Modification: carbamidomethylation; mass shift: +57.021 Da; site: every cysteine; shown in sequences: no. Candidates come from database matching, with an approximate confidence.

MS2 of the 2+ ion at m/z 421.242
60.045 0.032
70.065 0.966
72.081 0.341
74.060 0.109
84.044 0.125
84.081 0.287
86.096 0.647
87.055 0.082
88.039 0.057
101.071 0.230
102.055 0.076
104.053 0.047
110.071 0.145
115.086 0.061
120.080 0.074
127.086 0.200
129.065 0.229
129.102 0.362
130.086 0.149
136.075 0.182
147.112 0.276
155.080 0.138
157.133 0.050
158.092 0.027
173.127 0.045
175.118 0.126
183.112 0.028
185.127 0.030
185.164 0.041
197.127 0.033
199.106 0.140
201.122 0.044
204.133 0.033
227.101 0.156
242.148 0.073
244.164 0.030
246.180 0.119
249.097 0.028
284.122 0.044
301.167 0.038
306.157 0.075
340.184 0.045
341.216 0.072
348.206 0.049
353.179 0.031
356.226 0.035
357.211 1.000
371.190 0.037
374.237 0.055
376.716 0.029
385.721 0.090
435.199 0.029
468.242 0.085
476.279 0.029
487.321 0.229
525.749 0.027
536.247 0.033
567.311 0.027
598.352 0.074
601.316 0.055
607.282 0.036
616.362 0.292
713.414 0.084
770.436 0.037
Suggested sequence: AGPELQVK (confidence 0.99)
PTMs: none
Explained intensity: 81%
Backbone bonds with an ion: 7 of 7
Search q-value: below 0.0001
Source protein: Major vault protein (MVP, A0A671WGR6)
Species: Sparus aurata
Neutral mass: 840.469 Da
Peak annotations:
| m/z | ion |
|---|---|
| 147.112 | y1+ +K |
| 246.180 | y2+ +V |
| 374.237 | y3+ +Q |
| 487.321 | y4+ +L |
| 244.164 | y4++ |
| 616.362 | y5+ +E |
| 713.414 | y6+ +P |
| 357.211 | y6++ |
| 770.436 | y7+ +G |
| 385.721 | y7++ |
| 129.065 | b2+ +AG |
| 468.242 | b5+ +PEL |
| 129.102 | y1-H2O+ |
| 130.086 | y1-NH3+ |
| 356.226 | y3-H2O+ |
| 598.352 | y5-H2O+ |
| 348.206 | y6-H2O++ |
| 376.716 | y7-H2O++ |
| 101.071 | a2+ |
| 127.086 | internal-GP-CO |
| 155.080 | internal-GP |
| 199.106 | internal-PE-CO |
| 227.101 | internal-PE |
| 242.148 | internal-LQ |
| 284.122 | internal-GPE |
| 340.184 | internal-PEL |
| 341.216 | internal-LQV |
| 353.179 | internal-ELQ-H2O |
| 371.190 | internal-ELQ |
| 567.311 | internal-PELQV |
| 70.065 | immonium P |
| 72.081 | immonium V |
| 84.044 | immonium E-H2O |
| 84.081 | immonium K-NH3 |
| 86.096 | immonium L/I |
| 102.055 | immonium E |

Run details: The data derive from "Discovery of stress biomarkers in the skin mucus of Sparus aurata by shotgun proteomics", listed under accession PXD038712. The sample analysed here came from Sparus aurata. Digested with trypsin. Data were collected on Q Exactive.